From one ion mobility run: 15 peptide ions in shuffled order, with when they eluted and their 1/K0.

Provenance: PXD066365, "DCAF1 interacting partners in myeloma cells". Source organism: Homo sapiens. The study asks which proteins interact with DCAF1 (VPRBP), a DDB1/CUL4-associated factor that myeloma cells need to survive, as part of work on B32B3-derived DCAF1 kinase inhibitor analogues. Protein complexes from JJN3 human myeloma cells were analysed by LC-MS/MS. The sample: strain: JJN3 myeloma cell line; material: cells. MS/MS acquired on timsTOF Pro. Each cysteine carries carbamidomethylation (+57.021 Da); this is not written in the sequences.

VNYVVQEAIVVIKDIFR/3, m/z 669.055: 118.7 min, 1/K0 0.927
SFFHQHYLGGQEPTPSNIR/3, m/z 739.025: 63.8 min, 1/K0 0.877
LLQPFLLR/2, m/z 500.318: 88.8 min, 1/K0 0.849
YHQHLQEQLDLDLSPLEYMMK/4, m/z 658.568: 100.7 min, 1/K0 0.938
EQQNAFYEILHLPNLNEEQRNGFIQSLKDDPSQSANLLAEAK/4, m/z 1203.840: 107.1 min, 1/K0 1.149
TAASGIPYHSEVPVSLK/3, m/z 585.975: 67.4 min, 1/K0 0.880
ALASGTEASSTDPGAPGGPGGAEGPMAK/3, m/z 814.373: 57.1 min, 1/K0 0.951
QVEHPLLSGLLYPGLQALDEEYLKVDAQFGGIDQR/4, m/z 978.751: 114.3 min, 1/K0 1.116
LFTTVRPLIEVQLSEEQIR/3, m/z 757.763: 95.8 min, 1/K0 0.924
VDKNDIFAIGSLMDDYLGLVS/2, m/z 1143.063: 118.8 min, 1/K0 1.274
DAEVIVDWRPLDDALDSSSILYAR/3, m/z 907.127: 110.2 min, 1/K0 0.982
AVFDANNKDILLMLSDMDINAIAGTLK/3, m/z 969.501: 116.6 min, 1/K0 1.204
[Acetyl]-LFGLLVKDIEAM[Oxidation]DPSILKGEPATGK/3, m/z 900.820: 110.7 min, 1/K0 0.978
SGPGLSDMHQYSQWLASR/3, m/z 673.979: 86.3 min, 1/K0 0.846
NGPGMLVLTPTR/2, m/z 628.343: 65.8 min, 1/K0 0.934